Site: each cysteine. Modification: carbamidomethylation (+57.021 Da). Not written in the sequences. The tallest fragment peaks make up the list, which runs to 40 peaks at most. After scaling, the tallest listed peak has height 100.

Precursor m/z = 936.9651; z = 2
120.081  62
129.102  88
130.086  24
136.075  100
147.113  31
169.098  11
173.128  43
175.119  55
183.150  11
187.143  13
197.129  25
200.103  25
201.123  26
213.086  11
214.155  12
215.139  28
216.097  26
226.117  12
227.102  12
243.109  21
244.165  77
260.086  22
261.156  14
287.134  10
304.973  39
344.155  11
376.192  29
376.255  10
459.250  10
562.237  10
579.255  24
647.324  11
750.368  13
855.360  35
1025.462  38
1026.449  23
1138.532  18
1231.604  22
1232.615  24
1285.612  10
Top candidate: ITGQSLGYGFVN(deam)YIDPK
Reliability: possible, 45%
Competing matches: TVIGSEFIGIGGSYDGSGR picked at isotope +1, unlikely, 30%
More than one sequence is compatible with the scan.
Labelled peaks, taking the likeliest candidate: 120.081 is immonium F, 129.102 is y1-18, 130.086 is y1-17, 136.075 is immonium Y, 147.113 is y1, 187.143 is a2, 197.129 is b2-18, 215.139 is b2, 244.165 is y2, 287.134 is internal TGQ, 750.368 is y6

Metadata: Origin (species): Mus musculus. Lysis in urea/thiourea/SDS buffer, DTT reduction, IAM alkylation, trypsin digestion; high-pH reversed-phase fractionation into five fractions; Ultimate 3000 nanoLC with Q Exactive HF data-dependent MS/MS. Experimental condition: material: male germ cells; fraction: fraction 3. The proteins were cleaved with trypsin. Measured on Q Exactive HF (HCD).